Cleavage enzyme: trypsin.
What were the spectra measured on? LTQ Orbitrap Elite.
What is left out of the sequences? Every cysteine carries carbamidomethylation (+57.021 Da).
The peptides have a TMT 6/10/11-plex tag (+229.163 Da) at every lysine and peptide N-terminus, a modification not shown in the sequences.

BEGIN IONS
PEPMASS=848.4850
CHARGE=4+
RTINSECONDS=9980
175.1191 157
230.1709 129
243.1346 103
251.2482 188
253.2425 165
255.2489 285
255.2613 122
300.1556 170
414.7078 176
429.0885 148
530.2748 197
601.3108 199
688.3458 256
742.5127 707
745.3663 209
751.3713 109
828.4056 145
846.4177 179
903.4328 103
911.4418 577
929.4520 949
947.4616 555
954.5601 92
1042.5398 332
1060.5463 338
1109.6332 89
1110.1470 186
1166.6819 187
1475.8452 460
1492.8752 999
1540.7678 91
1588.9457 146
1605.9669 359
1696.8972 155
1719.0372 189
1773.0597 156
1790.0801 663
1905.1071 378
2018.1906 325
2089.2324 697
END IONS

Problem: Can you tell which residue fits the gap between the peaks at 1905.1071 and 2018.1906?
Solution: Gap 113.0835: leucine or isoleucine (L/I), residue mass 113.0841.

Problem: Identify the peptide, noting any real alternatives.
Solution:
1. EGNASGTTLLEALDAILPPSRPTDKPLR [99%]

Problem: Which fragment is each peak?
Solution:
175.12 → y1
742.51 → y4
1492.88 → y11
1605.97 → y12
1719.04 → y13
1790.08 → y14
1905.11 → y15
2018.19 → y16
2089.23 → y17
1109.63 → y18^2
530.27 → b3
601.31 → b4
688.35 → b5
745.37 → b6
846.42 → b7
947.46 → b8
1060.55 → b9
1475.85 → y11-NH3
1588.95 → y12-NH3
1773.06 → y14-NH3
828.41 → b7-H2O
929.45 → b8-H2O
1042.54 → b9-H2O
243.13 → internal-LE
300.16 → internal-ALD
230.17 → whole tag

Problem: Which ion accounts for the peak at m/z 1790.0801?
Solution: m/z 1790.0801 corresponds to y14, i.e. the last 14 residues (AILPPSRPTDKPLR), charge 1+.

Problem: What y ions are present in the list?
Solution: y1, y4, y11, y12, y13, y14, y15, y16, y17 and y18.

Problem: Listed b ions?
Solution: b3, b4, b5, b6, b7, b8 and b9.